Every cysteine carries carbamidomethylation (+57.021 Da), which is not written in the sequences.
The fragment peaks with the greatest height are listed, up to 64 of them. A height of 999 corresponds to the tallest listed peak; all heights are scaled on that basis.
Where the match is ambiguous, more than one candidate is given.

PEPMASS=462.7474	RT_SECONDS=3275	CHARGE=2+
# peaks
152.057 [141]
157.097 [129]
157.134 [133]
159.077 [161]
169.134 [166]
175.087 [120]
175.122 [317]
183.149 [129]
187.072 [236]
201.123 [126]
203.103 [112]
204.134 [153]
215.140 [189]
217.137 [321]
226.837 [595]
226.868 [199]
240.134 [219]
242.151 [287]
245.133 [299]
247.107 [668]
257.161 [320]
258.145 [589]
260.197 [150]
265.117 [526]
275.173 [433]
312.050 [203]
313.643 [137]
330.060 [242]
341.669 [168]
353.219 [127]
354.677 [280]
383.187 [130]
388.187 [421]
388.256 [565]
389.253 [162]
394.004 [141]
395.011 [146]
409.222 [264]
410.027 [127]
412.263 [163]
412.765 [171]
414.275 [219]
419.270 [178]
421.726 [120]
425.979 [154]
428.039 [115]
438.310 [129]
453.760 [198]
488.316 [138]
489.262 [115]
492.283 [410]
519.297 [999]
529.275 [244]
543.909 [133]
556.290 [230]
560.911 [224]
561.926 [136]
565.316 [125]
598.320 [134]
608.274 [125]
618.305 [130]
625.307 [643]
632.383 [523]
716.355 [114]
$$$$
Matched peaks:
275.17	y2 +QK
388.26	y3 +I
519.30	y4 +M
632.38	y5 +L
257.16	y2-H2O
258.15	y2-NH3
388.19	b3-H2O
265.12	a2
Candidate: EYLMIQK
ID confidence: firm, 98%
PTMs: none; Intensity explained: 28%; Bonds covered: 4 of 6; Observed mass: 923.480 Da

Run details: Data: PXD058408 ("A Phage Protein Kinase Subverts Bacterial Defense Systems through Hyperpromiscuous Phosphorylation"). Source species: Escherichia coli. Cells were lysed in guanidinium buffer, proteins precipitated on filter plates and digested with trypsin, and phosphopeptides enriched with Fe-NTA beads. Sample details: material: cells. Proteins were cut into peptides with trypsin. Fragmentation method: HCD.